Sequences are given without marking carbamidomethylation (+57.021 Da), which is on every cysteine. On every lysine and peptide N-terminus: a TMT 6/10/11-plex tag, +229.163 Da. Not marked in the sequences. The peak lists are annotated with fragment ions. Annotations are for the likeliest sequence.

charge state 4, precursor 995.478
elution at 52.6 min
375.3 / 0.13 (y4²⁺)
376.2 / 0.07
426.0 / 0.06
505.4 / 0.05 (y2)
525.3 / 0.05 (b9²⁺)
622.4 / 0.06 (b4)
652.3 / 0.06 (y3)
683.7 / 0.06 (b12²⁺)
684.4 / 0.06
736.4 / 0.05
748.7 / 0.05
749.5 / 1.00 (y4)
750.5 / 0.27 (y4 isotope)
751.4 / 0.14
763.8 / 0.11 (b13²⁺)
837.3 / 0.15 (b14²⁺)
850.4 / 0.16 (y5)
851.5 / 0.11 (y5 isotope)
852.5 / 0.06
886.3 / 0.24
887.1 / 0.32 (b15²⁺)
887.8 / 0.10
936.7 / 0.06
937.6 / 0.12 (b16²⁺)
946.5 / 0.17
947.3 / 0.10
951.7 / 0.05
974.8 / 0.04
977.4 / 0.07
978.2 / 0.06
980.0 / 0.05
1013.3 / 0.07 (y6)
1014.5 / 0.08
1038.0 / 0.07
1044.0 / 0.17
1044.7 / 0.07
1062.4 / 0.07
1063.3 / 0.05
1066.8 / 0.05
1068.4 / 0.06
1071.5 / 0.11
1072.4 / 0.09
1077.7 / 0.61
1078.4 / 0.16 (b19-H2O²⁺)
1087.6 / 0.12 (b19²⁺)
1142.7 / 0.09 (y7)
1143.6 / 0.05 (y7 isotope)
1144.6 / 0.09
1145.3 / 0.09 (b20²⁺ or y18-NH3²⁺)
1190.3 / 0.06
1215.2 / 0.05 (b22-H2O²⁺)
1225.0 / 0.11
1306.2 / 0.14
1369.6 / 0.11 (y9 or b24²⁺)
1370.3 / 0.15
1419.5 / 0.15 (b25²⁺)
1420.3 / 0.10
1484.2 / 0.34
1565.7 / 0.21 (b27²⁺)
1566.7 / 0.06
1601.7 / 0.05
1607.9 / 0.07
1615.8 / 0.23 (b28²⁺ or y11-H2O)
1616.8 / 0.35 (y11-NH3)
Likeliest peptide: AHIAN(+0.98)PSGASTECFVTDNADGTYQVEYTPFEK, low; or AHIANPSGASTECFVTDNADGTYQVEYTPFEK at M+1, very low
Either deamidation, or the instrument picked a heavier isotope.

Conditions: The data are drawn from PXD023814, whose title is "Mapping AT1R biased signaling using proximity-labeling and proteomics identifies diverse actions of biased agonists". This one is from Homo sapiens. The sample: material: cells (streptavidin-enriched proximity-labeled proteins); genotype: doxycycline-inducible AT1R-APEX overexpression; extract: biotin-streptavidin enrichment; method: TMT multiplexed labeling, Orbitrap. The protein sample was treated with trypsin for digestion. MS/MS fragmentation: CID. Fragment masses are of low resolution, good to about 0.5 m/z.